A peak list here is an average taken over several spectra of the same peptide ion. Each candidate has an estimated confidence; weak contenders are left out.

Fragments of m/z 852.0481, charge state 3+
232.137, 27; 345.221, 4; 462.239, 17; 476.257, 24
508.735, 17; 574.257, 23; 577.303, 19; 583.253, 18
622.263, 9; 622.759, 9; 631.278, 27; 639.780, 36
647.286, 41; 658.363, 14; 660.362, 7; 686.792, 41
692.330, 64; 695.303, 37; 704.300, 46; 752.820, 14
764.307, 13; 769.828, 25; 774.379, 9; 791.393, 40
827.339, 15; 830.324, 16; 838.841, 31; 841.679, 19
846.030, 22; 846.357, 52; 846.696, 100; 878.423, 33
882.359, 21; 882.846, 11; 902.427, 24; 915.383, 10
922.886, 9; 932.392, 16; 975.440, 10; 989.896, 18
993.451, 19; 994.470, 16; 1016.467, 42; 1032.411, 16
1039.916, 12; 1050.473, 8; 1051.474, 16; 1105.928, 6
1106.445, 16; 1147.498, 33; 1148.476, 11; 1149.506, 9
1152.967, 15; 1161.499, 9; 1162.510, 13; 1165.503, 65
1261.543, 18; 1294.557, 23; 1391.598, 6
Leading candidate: VHPQPVDENMNQN(deam)GDSVDTMIGR
Conf.: very high, 99%
Modified residues: deamidation on N13
Formula: C103H164N32O40S2
Bond coverage: 16 of 22
Peaks accounted for:
y2	232.137
y3	345.221
y4	476.257
y5	577.303
y6	692.330
y7	791.393
y8	878.423
y9	993.451
y10	1050.473
y11	1165.503
y11²⁺	583.253
y12²⁺	647.286
y13²⁺	704.300
y14²⁺	769.828
b4	462.239
b6	658.363
b8	902.427
b9	1016.467
b9²⁺	508.735
b10	1147.498
b10²⁺	574.257
b11	1261.543
b11²⁺	631.278
b12²⁺	695.303
b13²⁺	752.820
b15²⁺	838.841
b16²⁺	882.359
b19²⁺	1039.916
y7-NH3	774.379
y9-H2O	975.440
y11-NH3	1148.476
y16-NH3²⁺	882.846
y18-NH3²⁺	989.896
b11-H2O²⁺	622.263
b11-NH3²⁺	622.759
b12-NH3²⁺	686.792
b15-NH3²⁺	830.324
b17-H2O²⁺	922.886
b21-H2O²⁺	1152.967
parent-H2O³⁺	846.030
parent-NH3³⁺	846.357
parent-NH3³⁺ isotope	846.696
y9 isotope	994.470

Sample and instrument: The sample was sourced from Zea mays. Note that fragmentation was by CID.